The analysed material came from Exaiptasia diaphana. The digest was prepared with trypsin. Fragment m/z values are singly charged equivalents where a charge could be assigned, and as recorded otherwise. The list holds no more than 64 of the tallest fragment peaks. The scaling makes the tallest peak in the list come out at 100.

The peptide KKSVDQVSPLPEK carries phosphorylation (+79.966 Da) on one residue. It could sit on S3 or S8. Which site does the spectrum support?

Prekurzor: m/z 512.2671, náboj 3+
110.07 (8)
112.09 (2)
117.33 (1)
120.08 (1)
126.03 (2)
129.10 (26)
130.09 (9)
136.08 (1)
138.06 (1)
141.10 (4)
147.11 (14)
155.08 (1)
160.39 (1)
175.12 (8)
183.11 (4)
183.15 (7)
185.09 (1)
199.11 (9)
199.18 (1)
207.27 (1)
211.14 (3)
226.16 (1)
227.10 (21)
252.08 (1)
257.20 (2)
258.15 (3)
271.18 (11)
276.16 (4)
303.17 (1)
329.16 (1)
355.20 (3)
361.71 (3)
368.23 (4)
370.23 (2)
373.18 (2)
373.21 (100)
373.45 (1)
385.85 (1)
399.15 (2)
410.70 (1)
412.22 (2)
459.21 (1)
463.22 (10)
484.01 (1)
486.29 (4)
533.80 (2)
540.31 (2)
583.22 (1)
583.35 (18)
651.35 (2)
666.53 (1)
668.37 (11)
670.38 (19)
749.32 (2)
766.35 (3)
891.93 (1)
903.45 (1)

When tested against y6 at 670.38 and b6 at 766.35, the placement at S3 holds and the placement at S8 does not. The peptide is KKS[Phospho]VDQVSPLPEK; the site is S3.

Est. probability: 0.99
Fragment ions:
m/z 129.10: b2^2
m/z 130.09: y1-17
m/z 147.11: y1
m/z 183.15: int(PL-28)
m/z 185.09: int(SP)
m/z 199.11: int(PE-28)
m/z 211.14: int(PL)
m/z 227.10: int(PE)
m/z 257.20: b2
m/z 258.15: y2-18
m/z 276.16: y2
m/z 355.20: y3-18
m/z 373.21: y3
m/z 486.29: y4
m/z 540.31: b5-98
m/z 583.35: y5
m/z 668.37: b6-98
m/z 670.38: y6
m/z 749.32: b6-17
m/z 766.35: b6